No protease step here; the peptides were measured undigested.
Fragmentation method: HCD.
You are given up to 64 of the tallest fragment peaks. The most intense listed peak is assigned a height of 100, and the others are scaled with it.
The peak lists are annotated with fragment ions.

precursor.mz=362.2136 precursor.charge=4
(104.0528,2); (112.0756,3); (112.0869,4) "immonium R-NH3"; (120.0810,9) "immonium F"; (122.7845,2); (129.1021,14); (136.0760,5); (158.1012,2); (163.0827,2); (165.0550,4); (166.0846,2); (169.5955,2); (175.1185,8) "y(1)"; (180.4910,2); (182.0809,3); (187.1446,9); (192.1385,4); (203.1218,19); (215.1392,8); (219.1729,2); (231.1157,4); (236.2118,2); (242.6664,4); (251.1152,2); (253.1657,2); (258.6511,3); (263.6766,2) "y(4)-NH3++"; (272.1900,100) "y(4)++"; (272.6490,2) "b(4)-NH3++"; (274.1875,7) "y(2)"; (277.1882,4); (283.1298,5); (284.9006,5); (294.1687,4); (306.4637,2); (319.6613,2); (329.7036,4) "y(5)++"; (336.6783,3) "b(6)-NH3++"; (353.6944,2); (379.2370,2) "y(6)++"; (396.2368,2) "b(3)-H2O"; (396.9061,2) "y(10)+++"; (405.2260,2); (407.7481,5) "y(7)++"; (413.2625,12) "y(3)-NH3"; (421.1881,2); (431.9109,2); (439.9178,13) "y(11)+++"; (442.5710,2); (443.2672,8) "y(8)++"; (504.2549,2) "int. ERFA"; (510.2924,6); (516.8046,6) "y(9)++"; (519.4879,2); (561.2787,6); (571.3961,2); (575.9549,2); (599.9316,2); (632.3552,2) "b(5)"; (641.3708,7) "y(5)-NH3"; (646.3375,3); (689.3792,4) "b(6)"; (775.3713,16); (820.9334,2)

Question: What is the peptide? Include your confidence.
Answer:
- KERFAGVDIRVR	very high, 99%